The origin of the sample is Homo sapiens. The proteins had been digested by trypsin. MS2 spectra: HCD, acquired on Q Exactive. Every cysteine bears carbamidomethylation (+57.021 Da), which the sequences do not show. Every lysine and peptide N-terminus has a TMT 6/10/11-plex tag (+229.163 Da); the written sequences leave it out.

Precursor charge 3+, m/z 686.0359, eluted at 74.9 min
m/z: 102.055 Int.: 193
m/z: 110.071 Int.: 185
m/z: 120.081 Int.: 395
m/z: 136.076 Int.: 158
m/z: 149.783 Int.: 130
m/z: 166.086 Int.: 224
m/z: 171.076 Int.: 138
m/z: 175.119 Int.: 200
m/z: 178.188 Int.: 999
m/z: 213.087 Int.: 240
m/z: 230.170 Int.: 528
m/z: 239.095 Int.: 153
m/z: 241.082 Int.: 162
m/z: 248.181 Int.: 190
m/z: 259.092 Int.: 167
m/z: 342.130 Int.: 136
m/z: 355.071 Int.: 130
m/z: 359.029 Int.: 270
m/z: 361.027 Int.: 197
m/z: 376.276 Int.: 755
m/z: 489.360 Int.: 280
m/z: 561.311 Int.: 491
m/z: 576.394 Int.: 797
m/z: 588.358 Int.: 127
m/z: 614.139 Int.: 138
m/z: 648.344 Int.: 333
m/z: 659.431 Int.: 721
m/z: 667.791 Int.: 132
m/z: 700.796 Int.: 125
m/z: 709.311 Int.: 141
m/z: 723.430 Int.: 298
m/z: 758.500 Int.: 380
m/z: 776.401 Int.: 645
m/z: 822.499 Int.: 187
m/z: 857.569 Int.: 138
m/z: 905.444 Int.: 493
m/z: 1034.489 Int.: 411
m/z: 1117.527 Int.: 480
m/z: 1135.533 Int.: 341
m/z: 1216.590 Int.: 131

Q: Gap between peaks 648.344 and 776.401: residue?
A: Here the gap is 128.057, a match for glutamine (Q) with its residue mass of 128.059.

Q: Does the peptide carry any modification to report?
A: Yes. Modification(s): oxidation on M11.

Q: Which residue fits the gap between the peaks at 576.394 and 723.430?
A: Subtraction gives 147.036, which matches the residue mass of methionine (M) with oxidation (147.035).

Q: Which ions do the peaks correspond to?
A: y3 = 576.394, y1 = 376.276, y4-CH4SO = 659.431, b5 = 776.401, tag ion = 230.170, b6 = 905.444, b3 = 561.311, b8-H2O = 1117.527, b7 = 1034.489, y5-CH4SO = 758.500, b8 = 1135.533, b4 = 648.344, y4 = 723.430, y2 = 489.360, immonium E = 102.055, y5 = 822.499, int(EE) = 259.092, int(EE-H2O) = 241.082, y6-CH4SO = 857.569, b9-H2O = 1216.590

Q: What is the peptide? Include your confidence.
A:
1) TTESQEETVVM[+15.9949]SLK, confident, 99%

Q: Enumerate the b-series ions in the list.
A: b3, b4, b5, b6, b7 and b8.

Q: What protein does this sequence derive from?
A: Caldesmon (CALD1, Q05682), residues 216 to 229.

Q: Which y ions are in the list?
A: y1, y2, y3, y4 and y5.

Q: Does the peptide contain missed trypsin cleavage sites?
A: No site was missed.